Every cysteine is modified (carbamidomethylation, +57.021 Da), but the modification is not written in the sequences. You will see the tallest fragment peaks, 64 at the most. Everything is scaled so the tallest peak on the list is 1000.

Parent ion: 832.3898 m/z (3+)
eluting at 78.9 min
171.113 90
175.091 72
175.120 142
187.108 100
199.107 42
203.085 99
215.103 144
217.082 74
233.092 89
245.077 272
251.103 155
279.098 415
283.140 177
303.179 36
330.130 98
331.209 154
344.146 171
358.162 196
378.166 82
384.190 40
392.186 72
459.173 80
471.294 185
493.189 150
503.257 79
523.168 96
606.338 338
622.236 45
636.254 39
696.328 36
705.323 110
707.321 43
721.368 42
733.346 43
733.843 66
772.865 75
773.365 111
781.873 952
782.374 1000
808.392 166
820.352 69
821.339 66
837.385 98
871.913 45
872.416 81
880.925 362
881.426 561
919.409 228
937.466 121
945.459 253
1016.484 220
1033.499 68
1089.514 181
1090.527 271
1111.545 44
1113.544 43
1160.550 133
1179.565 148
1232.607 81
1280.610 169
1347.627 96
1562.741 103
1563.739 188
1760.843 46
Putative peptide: YDVDELPTPGQTYAHSDGFVQR (very strong)
Mods: none
Calculated monoisotopic mass: 2494.1401 Da
Backbone bonds with an ion: 16 of 21
Precursor neutral mass: 2494.148 Da
Order taken from the database: Y1-D2, P7-T8, G10-Q11, G18-V20
What each peak is:
171.113 90 <internal PT-CO>
175.091 72 <?>
175.120 142 <y1+>
187.108 100 <internal DV-CO>
199.107 42 <internal PT>
203.085 99 <?>
215.103 144 <internal DV>
217.082 74 <internal DE-CO>
233.092 89 <?>
245.077 272 <internal DE>
251.103 155 <a2+>
279.098 415 <b2+>
283.140 177 <internal PGQ>
303.179 36 <y2+>
330.130 98 <internal DVD>
331.209 154 <?>
344.146 171 <internal VDE>
358.162 196 <internal DEL>
378.166 82 <b3+>
384.190 40 <internal TPGQ>
392.186 72 <?>
459.173 80 <internal DVDE>
471.294 185 <?>
493.189 150 <b4+>
503.257 79 <?>
523.168 96 <?>
606.338 338 <y5+>
622.236 45 <b5+>
636.254 39 <?>
696.328 36 <y12-NH3++>
705.323 110 <?>
707.321 43 <?>
721.368 42 <y6+>
733.346 43 <y13++>
733.843 66 <y13++ isotope>
772.865 75 <y14-H2O++>
773.365 111 <y14-NH3++>
781.873 952 <y14++>
782.374 1000 <y14++ isotope>
808.392 166 <y7+>
820.352 69 <?>
821.339 66 <?>
837.385 98 <?>
871.913 45 <y16-H2O++>
872.416 81 <y16-NH3++>
880.925 362 <y16++>
881.426 561 <y16++ isotope>
919.409 228 <?>
937.466 121 <y17++>
945.459 253 <y8+>
1016.484 220 <y9+>
1033.499 68 <?>
1089.514 181 <?>
1090.527 271 <?>
1111.545 44 <?>
1113.544 43 <?>
1160.550 133 <?>
1179.565 148 <y10+>
1232.607 81 <?>
1280.610 169 <y11+>
1347.627 96 <?>
1562.741 103 <y14+>
1563.739 188 <y14+ isotope>
1760.843 46 <y16+>

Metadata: Sample conditions: organism: Thalassiosira pseudonana; strain: CCMP1335; material: whole cells; treatment: cobalt added (no zinc); time: log phase; medium: EDTA-buffered trace metal seawater medium. Peptides were generated by digestion with trypsin. Instrument used: Q Exactive.